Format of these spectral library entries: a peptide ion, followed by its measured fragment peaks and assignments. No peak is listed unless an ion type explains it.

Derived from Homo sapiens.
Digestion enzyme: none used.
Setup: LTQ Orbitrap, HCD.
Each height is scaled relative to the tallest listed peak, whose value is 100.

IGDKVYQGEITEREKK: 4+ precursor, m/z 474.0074
129.102 100 [y1-H2O]; 130.086 10 [y1-NH3]; 136.075 30 [immonium Y];
143.117 7 [a2]; 147.112 18 [y1]; 171.112 7 [b2];
275.207 10 [y2]; 301.149 8 [internal GDK]; 395.723 6 [y6^2];
400.217 23 [internal GDKV]; 452.266 10 [y7^2]; 536.628 14 [y13^3];
545.297 26 [y9^2]; 560.355 7 [y4]; 574.972 8 [y14^3];
593.977 56 [y15^3]; 600.323 8 [y10-H2O^2]; 600.815 14 [y10-NH3^2];
609.325 13 [y10^2]; 681.852 6 [y11-H2O^2]; 682.352 9 [y11-H2O^2 13C];
689.396 6 [y5]; 690.858 61 [y11^2]; 731.884 8 [y12-NH3^2];
740.391 34 [y12^2]; 790.439 21 [y6]; 903.524 10 [y7];
1089.586 13 [y9]
Reliability: 99%

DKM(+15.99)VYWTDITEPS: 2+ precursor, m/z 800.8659
136.075 9 [immonium Y]; 159.091 5 [immonium W]; 185.091 5 [y2-H2O];
197.128 2 [internal IT-H2O]; 201.123 5 [internal DI-CO]; 203.102 100 [y2];
213.086 3 [internal TE-H2O]; 215.137 2 [internal IT]; 226.117 2 [b2-H2O];
227.102 3 [b2-NH3]; 229.117 2 [internal DI]; 231.096 3 [internal TE];
244.128 4 [b2]; 247.110 2 [internal M(+15.99)V]; 312.154 4 [internal TDI-H2O];
314.133 2 [y3-H2O]; 330.163 2 [internal TDI]; 350.148 2 [internal YW];
391.163 2 [b3]; 403.160 3 [internal WTD]; 410.174 3 [internal M(+15.99)VY];
426.234 2 [b4-CH4SO]; 490.230 7 [b4]; 528.227 2 [b8^2];
566.221 2 [internal YWTD]; 589.294 2 [b5-CH4SO]; 625.301 3 [a5];
653.295 5 [b5]; 775.376 2 [b6-CH4SO]; 811.378 2 [a6];
839.375 5 [b6]; 876.417 2 [b7-CH4SO]; 940.425 5 [b7];
991.446 2 [b8-CH4SO]; 1055.446 8 [b8]; 1104.533 3 [b9-CH4SO];
1140.529 2 [a9]; 1168.533 3 [b9]; 1251.572 4 [b10-H2O];
1269.574 3 [b10]; 1334.623 4 [b11-CH4SO]; 1380.606 3 [b11-H2O];
1398.622 3 [b11]
Reliability: 99%

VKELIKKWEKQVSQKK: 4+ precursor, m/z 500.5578
129.102 100 [y1-H2O]; 130.086 5 [y1-NH3]; 147.112 11 [y1];
197.127 5 [y5^3]; 228.169 5 [b2]; 357.211 3 [b3];
470.951 3 [b11^3]; 475.788 5 [y15^4]; 476.037 7 [y15^4 13C];
490.297 11 [y4]; 496.049 6 [precursor-H2O^4]; 548.338 3 [y13^3];
572.312 3 [y9-NH3^2]; 580.821 7 [y9^2]; 589.364 6 [y5];
591.351 28 [y14^3]; 634.048 18 [y15^3]; 644.870 5 [y10^2];
708.917 5 [y11^2]; 717.419 4 [y6]; 886.520 5 [y14^2]
Reliability: 99%

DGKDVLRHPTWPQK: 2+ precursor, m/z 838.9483
110.071 6 [immonium H]; 129.102 32 [y1-H2O]; 147.112 4 [y1];
159.091 5 [immonium W]; 216.133 5 [internal KD-CO]; 226.117 31 [internal PQ];
244.127 5 [internal KD]; 257.160 4 [y2-H2O]; 258.145 4 [y2-NH3];
275.170 8 [y2]; 354.212 6 [y3-H2O]; 372.222 100 [y3];
416.176 7 [b4]; 515.244 10 [b5]; 541.277 4 [y4-NH3];
558.303 20 [y4]; 631.363 5 [y10^2]; 644.331 10 [b11-H2O^2];
653.337 12 [b11^2]; 692.856 4 [b12-H2O^2]; 756.403 21 [y6];
765.891 10 [b13^2]; 766.392 13 [b13^2 13C]; 781.430 39 [y13^2];
784.429 14 [b7]; 829.935 20 [precursor-H2O^2]; 830.438 33 [precursor-NH3^2];
875.453 11 [y7-H2O]; 903.473 4 [b8-H2O]; 921.488 26 [b8];
1049.559 12 [y8]; 1101.574 19 [b10-H2O]; 1119.582 10 [b10];
1162.642 14 [y9]; 1277.676 24 [a11]; 1287.657 5 [b11-H2O];
1288.647 7 [b11-NH3]; 1305.662 54 [b11]; 1376.728 4 [y11]
Reliability: 98%